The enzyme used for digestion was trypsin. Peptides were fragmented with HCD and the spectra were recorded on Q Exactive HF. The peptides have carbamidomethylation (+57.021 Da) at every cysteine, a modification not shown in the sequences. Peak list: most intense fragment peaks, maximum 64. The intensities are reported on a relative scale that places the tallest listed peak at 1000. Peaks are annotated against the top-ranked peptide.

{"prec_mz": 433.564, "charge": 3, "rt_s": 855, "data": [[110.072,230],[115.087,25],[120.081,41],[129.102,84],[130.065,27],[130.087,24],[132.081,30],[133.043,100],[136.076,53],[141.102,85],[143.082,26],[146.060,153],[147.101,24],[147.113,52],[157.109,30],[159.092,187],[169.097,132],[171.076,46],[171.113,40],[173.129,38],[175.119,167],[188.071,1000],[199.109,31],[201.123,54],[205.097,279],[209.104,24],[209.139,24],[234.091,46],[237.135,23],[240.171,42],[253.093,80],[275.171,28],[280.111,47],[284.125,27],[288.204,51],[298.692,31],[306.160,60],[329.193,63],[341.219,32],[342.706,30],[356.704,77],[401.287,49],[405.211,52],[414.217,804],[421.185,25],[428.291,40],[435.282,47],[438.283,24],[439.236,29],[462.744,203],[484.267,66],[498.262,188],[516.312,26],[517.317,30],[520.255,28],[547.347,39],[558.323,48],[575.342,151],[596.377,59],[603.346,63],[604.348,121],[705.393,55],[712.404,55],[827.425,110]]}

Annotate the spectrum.
ion	m/z
y1	205.097
b4	438.283
b5	575.342
b6	712.404
b6 2+	356.704
b7	827.425
b7 2+	414.217
b8 2+	462.744
b9 2+	498.262
b2-NH3	237.135
b3-H2O 2+	175.119
b7-H2O 2+	405.211
a5	547.347
int(PA-CO)	141.102
int(PA)	169.097
int(AV)	171.113
int(AH)	209.104
int(HD)	253.093
int(DPA)	284.125
int(HDPA)	421.185
immonium H	110.072
immonium W	159.092

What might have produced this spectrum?
RPIAHHDPAVW (99%)

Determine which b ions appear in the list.
b4, b5, b6, b7, b8 and b9.